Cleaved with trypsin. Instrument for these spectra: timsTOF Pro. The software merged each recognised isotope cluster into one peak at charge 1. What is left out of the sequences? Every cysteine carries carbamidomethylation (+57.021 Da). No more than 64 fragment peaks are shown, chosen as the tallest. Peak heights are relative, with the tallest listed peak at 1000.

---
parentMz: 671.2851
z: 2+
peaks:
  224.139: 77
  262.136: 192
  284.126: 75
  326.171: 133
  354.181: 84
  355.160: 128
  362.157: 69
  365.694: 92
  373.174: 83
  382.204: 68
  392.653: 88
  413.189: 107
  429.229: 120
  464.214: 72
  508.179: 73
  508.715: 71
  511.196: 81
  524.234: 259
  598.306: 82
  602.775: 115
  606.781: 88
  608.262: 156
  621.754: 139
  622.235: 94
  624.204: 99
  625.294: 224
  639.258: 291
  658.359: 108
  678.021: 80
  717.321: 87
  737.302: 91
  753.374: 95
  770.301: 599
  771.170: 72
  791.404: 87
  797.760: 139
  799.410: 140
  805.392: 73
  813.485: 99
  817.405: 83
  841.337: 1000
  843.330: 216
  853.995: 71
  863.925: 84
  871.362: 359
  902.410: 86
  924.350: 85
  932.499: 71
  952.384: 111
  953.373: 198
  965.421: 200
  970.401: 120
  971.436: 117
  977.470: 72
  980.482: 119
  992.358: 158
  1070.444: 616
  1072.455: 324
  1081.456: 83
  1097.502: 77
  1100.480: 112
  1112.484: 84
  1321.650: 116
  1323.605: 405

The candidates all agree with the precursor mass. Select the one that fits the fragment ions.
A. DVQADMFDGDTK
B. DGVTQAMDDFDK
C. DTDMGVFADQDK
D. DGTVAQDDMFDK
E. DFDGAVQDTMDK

(B)
Matched fragment ions of the b and y series: 0 for A, 7 for B, 2 for C, 3 for D and 2 for E.

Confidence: 0.99
Peak labels: 841.34 -> y7+ | 1070.44 -> y9+ | 770.30 -> y6+ | 639.26 -> y5+ | 524.23 -> y4+ | 262.14 -> y2+ | 355.16 -> b4-H2O+ | 622.24 -> y5-NH3+ | 373.17 -> b4+